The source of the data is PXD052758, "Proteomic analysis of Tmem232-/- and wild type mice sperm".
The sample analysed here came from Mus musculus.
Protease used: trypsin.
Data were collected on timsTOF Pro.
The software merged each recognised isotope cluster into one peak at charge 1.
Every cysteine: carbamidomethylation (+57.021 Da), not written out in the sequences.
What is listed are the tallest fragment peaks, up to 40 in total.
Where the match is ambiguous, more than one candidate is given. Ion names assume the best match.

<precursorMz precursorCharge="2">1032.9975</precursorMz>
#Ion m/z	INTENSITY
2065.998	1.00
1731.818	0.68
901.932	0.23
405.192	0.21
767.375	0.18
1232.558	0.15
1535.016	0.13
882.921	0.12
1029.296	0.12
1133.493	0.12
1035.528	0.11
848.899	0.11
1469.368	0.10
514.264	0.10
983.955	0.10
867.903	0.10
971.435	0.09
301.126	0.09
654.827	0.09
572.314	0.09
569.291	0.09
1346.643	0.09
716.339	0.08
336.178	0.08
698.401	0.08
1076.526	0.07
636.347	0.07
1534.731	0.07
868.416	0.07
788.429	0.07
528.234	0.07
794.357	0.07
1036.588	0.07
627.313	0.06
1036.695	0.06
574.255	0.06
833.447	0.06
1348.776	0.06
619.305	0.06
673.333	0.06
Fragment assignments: 1731.82 is y15+ | 901.93 is y16++ | 405.19 is y3+ | 767.38 is y13++ | 1232.56 is y10+ | 1133.49 is y9+ | 514.26 is b5-H2O+ | 833.45 is b8+ | 619.31 is b6+ | 673.33 is y11++
Candidates:
- VYAPTSTLVDQHYANEEK (strong, 90%)
Elemental formula: C91H137N23O32 | Matched intensity: 35% | Cleavages seen: 8 of 17 | Order taken from the database: V1-Y2, P4-T5, D10-N15, E16-K18